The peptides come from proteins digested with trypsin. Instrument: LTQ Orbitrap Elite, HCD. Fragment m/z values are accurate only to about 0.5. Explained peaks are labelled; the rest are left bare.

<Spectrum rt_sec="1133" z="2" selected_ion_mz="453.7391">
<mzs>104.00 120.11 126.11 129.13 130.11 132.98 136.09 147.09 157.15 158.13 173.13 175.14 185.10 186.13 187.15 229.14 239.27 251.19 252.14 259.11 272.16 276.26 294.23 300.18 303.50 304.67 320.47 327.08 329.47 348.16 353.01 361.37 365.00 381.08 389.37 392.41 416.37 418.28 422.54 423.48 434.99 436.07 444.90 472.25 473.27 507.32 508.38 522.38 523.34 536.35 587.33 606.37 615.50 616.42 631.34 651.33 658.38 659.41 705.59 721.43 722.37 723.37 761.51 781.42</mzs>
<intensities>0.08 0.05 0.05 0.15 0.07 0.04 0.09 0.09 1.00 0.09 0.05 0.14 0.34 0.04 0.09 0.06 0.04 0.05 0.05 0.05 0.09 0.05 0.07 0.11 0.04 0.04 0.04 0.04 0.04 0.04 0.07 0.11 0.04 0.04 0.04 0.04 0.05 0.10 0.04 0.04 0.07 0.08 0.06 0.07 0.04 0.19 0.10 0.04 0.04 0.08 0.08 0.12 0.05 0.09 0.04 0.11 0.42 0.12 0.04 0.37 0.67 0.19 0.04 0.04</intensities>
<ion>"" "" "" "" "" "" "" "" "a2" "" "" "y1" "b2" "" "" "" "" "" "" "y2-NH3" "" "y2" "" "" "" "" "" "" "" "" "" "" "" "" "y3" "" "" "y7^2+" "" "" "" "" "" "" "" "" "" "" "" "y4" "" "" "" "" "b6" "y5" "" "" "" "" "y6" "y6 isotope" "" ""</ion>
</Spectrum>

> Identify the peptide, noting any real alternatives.
- AIADM[+15.9949]LTR (confident)

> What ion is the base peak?
It is a2 at m/z 157.15: the first 2 residues (AI), charge 1+, minus CO.